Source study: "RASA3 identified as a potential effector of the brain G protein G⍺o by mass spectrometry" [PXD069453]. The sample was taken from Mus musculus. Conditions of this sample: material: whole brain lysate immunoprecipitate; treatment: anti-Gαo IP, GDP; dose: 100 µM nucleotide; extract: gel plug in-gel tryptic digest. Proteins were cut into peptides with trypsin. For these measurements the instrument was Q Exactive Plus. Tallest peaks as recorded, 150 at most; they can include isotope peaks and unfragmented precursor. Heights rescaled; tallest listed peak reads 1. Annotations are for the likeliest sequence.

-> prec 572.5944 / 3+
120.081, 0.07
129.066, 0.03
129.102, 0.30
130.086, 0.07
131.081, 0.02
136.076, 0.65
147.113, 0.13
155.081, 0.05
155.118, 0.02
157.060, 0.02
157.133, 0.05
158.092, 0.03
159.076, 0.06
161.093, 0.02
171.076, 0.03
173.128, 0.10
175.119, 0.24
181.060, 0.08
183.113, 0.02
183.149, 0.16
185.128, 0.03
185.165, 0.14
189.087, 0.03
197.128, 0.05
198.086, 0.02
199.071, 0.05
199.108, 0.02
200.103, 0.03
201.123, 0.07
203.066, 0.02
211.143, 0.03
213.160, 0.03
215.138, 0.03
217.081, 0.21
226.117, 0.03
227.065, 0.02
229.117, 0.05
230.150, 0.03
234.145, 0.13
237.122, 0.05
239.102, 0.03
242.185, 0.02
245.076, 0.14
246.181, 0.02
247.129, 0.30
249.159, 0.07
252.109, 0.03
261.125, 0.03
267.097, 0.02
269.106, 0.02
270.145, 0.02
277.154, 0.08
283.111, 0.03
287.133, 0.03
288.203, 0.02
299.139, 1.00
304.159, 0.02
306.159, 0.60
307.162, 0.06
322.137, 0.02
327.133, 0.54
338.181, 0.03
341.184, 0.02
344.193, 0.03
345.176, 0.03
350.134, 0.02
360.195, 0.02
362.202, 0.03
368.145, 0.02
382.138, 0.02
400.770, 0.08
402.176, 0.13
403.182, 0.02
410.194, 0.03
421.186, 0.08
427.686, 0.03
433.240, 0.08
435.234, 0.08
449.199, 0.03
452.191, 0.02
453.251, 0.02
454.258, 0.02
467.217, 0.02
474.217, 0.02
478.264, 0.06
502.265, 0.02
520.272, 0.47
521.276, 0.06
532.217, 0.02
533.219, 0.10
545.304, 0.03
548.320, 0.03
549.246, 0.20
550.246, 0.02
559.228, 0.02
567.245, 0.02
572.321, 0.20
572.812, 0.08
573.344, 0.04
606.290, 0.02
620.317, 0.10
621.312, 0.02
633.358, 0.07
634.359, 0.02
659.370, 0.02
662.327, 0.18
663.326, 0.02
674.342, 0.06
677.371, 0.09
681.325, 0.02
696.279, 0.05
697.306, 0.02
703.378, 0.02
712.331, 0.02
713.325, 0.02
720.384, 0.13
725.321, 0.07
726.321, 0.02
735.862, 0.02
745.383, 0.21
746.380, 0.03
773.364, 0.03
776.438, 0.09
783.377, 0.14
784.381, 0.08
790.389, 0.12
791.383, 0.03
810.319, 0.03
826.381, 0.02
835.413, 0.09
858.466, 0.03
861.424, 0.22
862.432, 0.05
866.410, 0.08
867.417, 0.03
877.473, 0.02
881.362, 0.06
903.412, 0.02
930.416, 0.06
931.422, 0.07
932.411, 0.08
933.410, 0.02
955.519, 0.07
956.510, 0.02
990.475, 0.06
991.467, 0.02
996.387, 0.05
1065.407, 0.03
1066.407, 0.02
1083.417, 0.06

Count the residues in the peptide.
Number of residues: 15.

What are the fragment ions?
- 147.113: y1
- 234.145: y2
- 362.202: y3
- 433.240: y4
- 520.272: y5
- 633.358: y6
- 720.384: y7
- 835.413: y8
- 402.176: b3
- 533.219: b4
- 696.279: b5
- 810.319: b6
- 881.362: b7
- 996.387: b8
- 1083.417: b9
- 129.102: y1-H2O
- 130.086: y1-NH3
- 344.193: y3-H2O
- 345.176: y3-NH3
- 502.265: y5-H2O
- 1065.407: b9-H2O
- 237.122: a2
- 287.133: internal-SAQ
- 403.182: internal-DSIS
- 136.076: imm(Y)
- 521.276: y5 isotope
- 634.359: y6 isotope
- 1066.407: b9-H2O isotope

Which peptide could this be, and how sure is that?
TYHMYNADSISAQSK
Probability: 99%

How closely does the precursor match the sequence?
Error in ppm: -0.4 (calculated m/z 572.5946).

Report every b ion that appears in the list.
b3, b4, b5, b6, b7, b8 and b9.

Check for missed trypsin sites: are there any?
The peptide contains none.